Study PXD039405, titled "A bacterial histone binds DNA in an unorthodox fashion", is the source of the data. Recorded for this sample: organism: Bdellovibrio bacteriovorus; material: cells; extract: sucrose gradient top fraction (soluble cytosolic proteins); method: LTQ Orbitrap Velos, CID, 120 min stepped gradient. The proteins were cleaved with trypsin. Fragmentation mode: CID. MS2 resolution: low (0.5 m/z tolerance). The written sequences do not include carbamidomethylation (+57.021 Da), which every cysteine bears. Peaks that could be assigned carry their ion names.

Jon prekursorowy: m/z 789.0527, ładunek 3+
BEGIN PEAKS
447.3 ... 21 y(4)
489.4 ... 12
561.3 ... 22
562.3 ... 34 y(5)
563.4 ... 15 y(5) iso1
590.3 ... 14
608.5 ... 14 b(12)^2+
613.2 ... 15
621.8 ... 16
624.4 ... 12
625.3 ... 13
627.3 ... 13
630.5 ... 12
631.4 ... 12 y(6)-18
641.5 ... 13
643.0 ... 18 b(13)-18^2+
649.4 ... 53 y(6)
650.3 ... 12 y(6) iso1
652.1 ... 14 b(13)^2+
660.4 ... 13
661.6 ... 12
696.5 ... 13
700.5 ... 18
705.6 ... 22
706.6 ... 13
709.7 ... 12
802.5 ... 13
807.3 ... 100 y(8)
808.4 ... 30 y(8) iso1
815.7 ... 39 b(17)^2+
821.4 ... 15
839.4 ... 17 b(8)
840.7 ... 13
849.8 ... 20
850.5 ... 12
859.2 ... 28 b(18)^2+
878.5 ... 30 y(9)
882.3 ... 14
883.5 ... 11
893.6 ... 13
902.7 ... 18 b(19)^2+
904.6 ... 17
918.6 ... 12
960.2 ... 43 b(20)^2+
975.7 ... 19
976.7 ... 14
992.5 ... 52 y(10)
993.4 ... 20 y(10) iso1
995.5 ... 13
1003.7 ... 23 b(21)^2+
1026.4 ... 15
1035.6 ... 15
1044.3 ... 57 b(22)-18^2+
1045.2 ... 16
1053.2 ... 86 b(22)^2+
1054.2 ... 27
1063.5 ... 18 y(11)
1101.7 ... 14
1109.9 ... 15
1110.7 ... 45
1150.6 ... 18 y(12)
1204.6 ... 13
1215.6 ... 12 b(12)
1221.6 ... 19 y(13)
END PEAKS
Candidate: LHGVFAITSSMASANAASSDSVNK (0.99)
Modified residues: none; Elemental formula: C99H161N29O36S; Intensity explained: 58%; Cleavages seen: 13 of 23; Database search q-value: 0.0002; Protein match: Methyl-accepting chemotaxis protein (trg, Q6MJZ4); Position in protein: 199-222; Organism: Bdellovibrio bacteriovorus; Observed mass: 2364.136 Da; Residues the ladder does not order: L1-T8, S9-M11, N23-K24